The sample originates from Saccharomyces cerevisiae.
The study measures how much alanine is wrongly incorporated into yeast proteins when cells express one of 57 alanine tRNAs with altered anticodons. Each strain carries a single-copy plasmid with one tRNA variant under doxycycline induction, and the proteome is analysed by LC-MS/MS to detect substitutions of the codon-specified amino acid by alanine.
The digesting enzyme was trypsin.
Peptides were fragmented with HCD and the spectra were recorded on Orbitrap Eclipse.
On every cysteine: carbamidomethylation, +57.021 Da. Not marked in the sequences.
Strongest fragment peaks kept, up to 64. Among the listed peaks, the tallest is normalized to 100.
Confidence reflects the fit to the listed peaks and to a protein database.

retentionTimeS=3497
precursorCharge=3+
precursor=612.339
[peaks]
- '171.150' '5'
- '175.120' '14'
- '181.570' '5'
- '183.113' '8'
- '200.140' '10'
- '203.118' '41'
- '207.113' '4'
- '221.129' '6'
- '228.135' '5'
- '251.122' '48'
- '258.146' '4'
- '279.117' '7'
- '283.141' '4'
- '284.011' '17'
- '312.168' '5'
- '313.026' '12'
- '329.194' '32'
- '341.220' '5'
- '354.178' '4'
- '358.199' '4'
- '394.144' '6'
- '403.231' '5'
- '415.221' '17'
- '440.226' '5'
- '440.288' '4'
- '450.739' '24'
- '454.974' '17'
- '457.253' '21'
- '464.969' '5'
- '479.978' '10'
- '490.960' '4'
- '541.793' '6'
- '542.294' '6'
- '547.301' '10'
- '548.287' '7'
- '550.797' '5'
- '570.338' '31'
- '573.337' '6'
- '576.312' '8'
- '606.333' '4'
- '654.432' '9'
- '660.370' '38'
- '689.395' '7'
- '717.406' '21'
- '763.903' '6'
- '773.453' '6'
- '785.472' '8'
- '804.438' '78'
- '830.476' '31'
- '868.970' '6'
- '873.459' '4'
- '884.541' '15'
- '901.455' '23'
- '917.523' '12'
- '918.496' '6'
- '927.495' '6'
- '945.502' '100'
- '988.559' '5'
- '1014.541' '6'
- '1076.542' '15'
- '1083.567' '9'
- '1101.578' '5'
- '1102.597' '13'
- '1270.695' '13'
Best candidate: QVVTHPANALSFLQPGR
P(correct): 99%
Mods: none | Calculated mass: 1833.9850 Da | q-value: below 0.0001 | Order not fixed by the main ion series: Q1-V2, V3-H5, P6-A7, P15-G16
Annotated peaks:
y1 175.120
a2 200.140
b2 228.135
internal-PAN 283.141
y3-NH3 312.168
y3 329.194
internal-PANA 354.178
b7-H2O++ 358.199
b8-H2O++ 415.221
y4-NH3 440.226
b9-H2O++ 450.739
y4 457.253
b5-H2O 547.301
b5-NH3 548.287
b11-H2O++ 550.797
y5 570.338
precursor-H2O+++ 606.333
y6 717.406
y7 804.438
b9-NH3 901.455
y8 917.523
y9 988.559
b10-NH3 1014.541
b11-NH3 1101.578
y10 1102.597
y12 1270.695